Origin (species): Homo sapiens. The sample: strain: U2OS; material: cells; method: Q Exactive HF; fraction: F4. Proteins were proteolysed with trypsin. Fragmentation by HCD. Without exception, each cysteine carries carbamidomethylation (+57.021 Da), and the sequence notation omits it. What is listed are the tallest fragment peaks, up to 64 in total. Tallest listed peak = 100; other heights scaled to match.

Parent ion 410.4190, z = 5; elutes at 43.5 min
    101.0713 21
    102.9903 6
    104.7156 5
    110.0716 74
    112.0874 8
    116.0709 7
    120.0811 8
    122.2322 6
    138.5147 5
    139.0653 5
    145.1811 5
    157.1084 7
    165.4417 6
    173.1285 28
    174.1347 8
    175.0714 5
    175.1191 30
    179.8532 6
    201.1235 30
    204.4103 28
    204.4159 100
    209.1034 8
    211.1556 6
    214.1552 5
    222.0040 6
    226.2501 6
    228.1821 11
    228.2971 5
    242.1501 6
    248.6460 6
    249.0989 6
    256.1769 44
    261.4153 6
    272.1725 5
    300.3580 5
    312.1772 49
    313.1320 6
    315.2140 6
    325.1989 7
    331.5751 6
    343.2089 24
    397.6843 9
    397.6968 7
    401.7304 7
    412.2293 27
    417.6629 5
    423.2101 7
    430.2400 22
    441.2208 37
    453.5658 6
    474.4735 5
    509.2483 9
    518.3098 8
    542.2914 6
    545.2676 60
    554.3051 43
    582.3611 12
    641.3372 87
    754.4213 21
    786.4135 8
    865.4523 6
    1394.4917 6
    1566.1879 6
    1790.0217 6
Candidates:
- RVSSDLQHATAQLSLEHR, very strong
Molecular formula: C85H142N30O29; Theoretical neutral mass: 2047.0559 Da
Peak labels: 101.07 [imm Q], 110.07 [imm H], 112.09 [imm R-NH3], 120.08 [b2-NH3 2+], 157.11 [y1-H2O], 173.13 [internal-LS-CO], 175.07 [internal-SS], 175.12 [y1], 201.12 [internal-LS], 209.10 [internal-HA], 214.16 [internal-LQ-CO], 228.18 [a2], 242.15 [internal-LQ], 256.18 [b2], 312.18 [y2], 315.21 [a3], 325.20 [b3-H2O], 343.21 [b3], 412.23 [b4-H2O], 423.21 [y3-H2O], 430.24 [b4], 441.22 [y3], 545.27 [b5], 554.31 [y4], 641.34 [y5], 754.42 [y6], 786.41 [b7], 865.45 [y7-NH3]